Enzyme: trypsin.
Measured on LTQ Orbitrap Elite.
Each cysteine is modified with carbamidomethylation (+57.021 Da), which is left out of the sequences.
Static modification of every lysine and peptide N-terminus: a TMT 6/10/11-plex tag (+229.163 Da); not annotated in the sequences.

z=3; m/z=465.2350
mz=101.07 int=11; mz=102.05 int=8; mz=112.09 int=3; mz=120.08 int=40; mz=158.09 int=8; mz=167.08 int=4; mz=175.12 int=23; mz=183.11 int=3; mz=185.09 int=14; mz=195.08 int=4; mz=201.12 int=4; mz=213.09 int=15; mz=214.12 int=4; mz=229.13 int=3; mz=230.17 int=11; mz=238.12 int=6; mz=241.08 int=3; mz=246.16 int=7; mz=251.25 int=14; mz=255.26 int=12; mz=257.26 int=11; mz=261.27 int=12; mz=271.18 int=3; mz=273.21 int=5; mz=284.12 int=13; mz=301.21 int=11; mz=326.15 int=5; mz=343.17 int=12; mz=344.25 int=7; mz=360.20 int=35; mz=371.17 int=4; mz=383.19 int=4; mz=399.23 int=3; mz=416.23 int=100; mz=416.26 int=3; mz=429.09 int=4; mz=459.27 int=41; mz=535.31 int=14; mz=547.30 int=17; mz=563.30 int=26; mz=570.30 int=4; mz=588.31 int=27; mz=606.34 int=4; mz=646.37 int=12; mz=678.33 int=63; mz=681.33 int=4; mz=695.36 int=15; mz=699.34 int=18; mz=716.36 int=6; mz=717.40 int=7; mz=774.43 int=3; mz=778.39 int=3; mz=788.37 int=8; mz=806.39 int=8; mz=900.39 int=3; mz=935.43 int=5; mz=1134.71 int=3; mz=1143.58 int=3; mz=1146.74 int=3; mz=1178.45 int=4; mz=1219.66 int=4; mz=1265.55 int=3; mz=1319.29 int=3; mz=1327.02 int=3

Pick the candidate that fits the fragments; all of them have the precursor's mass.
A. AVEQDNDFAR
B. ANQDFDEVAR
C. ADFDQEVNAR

C, which is ADFDQEVNAR. Ion matches (b and y): 3 for A, 3 for B and 12 for C.

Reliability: high, 99%
Annotation: y1 = 175.12 | y2 = 246.16 | y3 = 360.20 | y4 = 459.27 | y5 = 588.31 | y6 = 716.36 | b1 = 301.21 | b2 = 416.23 | b3 = 563.30 | b4 = 678.33 | b5 = 806.39 | b6 = 935.43 | y1-NH3 = 158.09 | y2-NH3 = 229.13 | y3-NH3 = 343.17 | y5-H2O = 570.30 | y6-NH3 = 699.34 | b5-H2O = 788.37 | a1 = 273.21 | a3 = 535.31 | a5 = 778.39 | VN internal = 214.12 | imm. Q = 101.07 | imm. E = 102.05 | imm. R-NH3 = 112.09 | imm. F = 120.08 | cleaved tag = 230.17